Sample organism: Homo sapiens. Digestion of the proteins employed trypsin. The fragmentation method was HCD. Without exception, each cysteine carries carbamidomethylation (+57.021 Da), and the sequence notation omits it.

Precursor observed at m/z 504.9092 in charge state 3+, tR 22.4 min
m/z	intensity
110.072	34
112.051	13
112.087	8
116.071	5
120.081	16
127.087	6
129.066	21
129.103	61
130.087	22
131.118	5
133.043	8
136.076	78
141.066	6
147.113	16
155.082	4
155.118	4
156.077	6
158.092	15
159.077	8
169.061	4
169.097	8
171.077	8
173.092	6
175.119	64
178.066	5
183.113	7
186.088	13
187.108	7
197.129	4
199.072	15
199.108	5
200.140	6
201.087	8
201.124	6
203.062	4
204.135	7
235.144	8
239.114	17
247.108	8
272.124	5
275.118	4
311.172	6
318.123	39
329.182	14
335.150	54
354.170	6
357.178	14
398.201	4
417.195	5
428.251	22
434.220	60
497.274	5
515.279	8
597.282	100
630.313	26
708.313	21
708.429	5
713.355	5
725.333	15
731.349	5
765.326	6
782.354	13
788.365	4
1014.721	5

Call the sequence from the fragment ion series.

Taking the precursor at m/z 504.9092 with its charge of 3+, we get a neutral mass of 1511.706 Da.

y ladder as read from the C-terminus, with water plus a proton (19.018) as the base:
y1 175.119: +156.101 = R
y2 335.150: +160.031 = C(+57.02)
y3 434.220: +99.070 = V
y4 597.282: +163.062 = Y
y5 725.333: +128.051 = Q
y6 782.354: +57.021 = G
Final y -> MH+: 730.36 = an unresolved gap

b series read N-terminus first; origin at a proton (1.007):
b2 200.140: +199.133 = a gap that may be A + K (this step gives no order)
b3 329.182: +129.042 = E
b4 428.251: +99.069 = V
b5 515.279: +87.028 = S
b6 630.313: +115.034 = D
b7 731.349: +101.036 = T
b8 788.365: +57.016 = G

Combined: <gap 199.133>EVSDTGQYVCR. These steps give only the mass of each gap.

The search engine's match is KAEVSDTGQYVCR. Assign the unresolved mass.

199.133: KA, 199.132 by calculation
Whole peptide: calculated 1511.704 Da, measured 1511.706.

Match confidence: confident
Fragment ions: 175.119: y1, 335.150: y2, 434.220: y3, 597.282: y4, 725.333: y5, 782.354: y6, 200.140: b2, 329.182: b3, 428.251: b4, 515.279: b5, 630.313: b6, 731.349: b7, 788.365: b8, 158.092: y1-NH3, 318.123: y2-NH3, 417.195: y3-NH3, 708.313: y5-NH3, 765.326: y6-NH3, 183.113: b2-NH3, 311.172: b3-H2O, 497.274: b5-H2O, 713.355: b7-H2O, 357.178: b7-H2O++, 141.066: int. TG-H2O, 159.077: int. TG, 169.097: int. VS-H2O, 173.092: int. AE-CO, 186.088: int. GQ, 187.108: int. VS, 201.087: int. AE, 112.087: immonium R-NH3, 133.043: immonium C(cam), 136.076: immonium Y